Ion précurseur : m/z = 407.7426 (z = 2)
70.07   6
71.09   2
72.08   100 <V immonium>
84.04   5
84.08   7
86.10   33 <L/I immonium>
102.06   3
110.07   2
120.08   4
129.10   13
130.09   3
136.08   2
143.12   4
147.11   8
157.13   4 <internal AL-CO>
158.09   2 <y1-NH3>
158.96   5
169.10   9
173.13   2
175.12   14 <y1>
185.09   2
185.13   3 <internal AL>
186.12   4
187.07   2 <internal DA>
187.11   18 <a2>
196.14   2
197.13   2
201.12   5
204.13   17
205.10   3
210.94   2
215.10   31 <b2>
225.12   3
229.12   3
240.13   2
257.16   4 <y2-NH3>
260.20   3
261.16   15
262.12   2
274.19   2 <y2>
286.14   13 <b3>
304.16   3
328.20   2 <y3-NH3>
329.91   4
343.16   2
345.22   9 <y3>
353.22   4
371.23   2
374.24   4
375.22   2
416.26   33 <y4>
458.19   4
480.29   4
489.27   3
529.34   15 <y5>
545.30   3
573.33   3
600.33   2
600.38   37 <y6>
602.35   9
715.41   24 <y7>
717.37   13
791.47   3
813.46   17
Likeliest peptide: VDALAAVR (prob. 99%)
Modifications: none
Chemical formula: C35H63N11O11
Mass error: -0.3 ppm
Backbone bonds with an ion: 7 of 7
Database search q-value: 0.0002
Protein: Putative subtilase family protein (NVIE_029250, A0A060HNZ2)
Neutral mass: 813.471 Da
Residues whose order the peaks leave open: none

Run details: This sample is of Nitrososphaera viennensis EN76 origin. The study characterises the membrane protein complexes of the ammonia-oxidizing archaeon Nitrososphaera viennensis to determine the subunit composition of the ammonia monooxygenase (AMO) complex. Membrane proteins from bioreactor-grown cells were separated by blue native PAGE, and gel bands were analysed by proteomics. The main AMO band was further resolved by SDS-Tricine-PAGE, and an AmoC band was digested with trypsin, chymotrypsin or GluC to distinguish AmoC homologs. Sample details: strain: EN76; material: membrane fraction; medium: freshwater medium with ammonium chloride and pyruvate; setting: continuous bioreactor culture; extract: n-dodecyl-beta-D-maltoside solubilised membrane proteins, gel bands. The proteins had been digested by trypsin. The peptides were measured on Q Exactive HF. Peaks come from MaxQuant's processed lists, in which most multiply charged fragments are given as 1+.